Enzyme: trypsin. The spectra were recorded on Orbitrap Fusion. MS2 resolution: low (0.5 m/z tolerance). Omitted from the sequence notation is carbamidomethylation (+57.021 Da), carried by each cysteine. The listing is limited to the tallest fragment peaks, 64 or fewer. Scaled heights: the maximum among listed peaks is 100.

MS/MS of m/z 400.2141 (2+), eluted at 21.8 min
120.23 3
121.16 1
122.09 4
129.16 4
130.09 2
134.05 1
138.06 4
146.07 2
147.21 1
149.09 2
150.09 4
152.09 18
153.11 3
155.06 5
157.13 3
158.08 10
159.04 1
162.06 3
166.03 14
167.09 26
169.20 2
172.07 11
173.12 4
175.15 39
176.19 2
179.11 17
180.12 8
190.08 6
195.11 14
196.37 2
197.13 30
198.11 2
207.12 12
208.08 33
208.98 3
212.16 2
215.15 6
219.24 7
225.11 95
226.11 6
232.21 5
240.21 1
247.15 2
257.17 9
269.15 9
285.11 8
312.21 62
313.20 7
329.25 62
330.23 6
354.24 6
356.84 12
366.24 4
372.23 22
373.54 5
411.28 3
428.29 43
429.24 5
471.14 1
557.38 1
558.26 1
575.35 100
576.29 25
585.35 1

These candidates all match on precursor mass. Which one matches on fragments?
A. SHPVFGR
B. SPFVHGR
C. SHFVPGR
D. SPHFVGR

Selected: C, SHFVPGR. A count of matched b and y ions gives 7 for A, 5 for B, 11 for C and 5 for D.

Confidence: 0.99
Assigned peaks: imm F (120.23); y1-H2O (157.13); y1-NH3 (158.08); y1 (175.15); a2 (197.13); b2-H2O (207.12); b2 (225.11); y2 (232.21); y3-NH3 (312.21); y3 (329.25); b3-H2O (354.24); y6++ (356.84); b3 (372.23); y4-NH3 (411.28); y4 (428.29); y4 M+1 (429.24); y5 (575.35); y5 M+1 (576.29)